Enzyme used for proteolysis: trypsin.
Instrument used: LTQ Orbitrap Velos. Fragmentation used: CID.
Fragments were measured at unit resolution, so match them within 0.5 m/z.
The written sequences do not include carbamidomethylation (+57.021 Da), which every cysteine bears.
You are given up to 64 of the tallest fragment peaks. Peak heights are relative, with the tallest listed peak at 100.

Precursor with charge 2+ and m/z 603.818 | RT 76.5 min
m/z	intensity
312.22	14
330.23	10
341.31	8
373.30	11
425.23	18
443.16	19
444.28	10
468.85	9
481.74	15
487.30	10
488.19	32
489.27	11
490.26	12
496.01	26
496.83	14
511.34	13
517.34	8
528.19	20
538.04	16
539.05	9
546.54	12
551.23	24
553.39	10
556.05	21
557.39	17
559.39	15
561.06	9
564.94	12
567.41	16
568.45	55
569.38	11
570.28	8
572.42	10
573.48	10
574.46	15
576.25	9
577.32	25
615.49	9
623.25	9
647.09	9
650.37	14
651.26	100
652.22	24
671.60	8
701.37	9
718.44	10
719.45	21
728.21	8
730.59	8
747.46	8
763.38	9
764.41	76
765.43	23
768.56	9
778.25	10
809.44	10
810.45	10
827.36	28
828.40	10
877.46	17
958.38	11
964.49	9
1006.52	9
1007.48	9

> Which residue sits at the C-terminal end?
Arginine, i.e. R.

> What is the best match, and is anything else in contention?
#1 LSEILYDSTR(+10) (confidence 0.99)

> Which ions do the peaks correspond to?
312.22: b3-H2O; 330.23: b3; 373.30: y3; 425.23: b4-H2O; 443.16: b4; 488.19: y4; 489.27: y4 iso1; 651.26: y5; 652.22: y5 iso1; 701.37: b6-H2O; 719.45: b6; 764.41: y6; 765.43: y6 iso1; 877.46: y7; 1006.52: y8